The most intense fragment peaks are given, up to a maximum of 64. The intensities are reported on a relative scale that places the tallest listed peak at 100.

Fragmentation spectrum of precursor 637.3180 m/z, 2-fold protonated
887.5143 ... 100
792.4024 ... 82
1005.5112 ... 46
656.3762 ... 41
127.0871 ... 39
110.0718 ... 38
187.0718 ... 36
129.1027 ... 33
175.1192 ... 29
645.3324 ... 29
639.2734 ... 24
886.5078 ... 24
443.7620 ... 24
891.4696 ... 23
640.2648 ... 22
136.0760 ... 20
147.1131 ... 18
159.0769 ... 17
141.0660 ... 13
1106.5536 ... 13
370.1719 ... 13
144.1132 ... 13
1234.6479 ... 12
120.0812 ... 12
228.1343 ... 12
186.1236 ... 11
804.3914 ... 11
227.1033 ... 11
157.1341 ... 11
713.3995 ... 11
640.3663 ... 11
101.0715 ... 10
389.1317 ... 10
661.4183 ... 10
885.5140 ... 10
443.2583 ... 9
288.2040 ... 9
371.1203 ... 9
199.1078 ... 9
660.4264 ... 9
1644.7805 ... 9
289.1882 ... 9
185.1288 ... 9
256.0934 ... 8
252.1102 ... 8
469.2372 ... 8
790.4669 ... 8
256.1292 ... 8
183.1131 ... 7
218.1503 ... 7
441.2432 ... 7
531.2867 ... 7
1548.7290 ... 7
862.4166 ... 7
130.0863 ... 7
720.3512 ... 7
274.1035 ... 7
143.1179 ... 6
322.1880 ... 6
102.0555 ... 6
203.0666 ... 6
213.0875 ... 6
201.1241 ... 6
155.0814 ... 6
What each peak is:
147.1131	y1
218.1503	y2
289.1882	y3
885.5140	y9
443.2583	y9++
187.0718	b2
274.1035	b3
389.1317	b4
129.1027	y1-H2O
130.0863	y1-NH3
201.1241	y2-NH3
256.0934	b3-H2O
371.1203	b4-H2O
159.0769	a2
102.0555	Imm-E
Putative peptide: ADSDPEGTVLAAK, very likely, 90%
Backbone bonds with an ion: 6 of 12
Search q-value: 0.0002
Source protein: Urocanate hydratase (hutU, A0A7H8UK53)
Residues: 287-299
Protein's organism: Enterobacter cloacae
Order taken from the database: A1-D2, P5-L10

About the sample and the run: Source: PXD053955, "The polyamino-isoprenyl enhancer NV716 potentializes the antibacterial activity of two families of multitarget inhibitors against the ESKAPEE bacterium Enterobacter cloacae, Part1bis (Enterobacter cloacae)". Sample organism: Enterobacter cloacae. Experimental condition: strain: ATCC 23355; material: cell lysate; extract: streptavidin enrichment of click-labelled proteins. Digestion of the proteins employed trypsin. MS instrument: Q Exactive Plus. Fragment m/z values are singly charged equivalents where a charge could be assigned, and as recorded otherwise.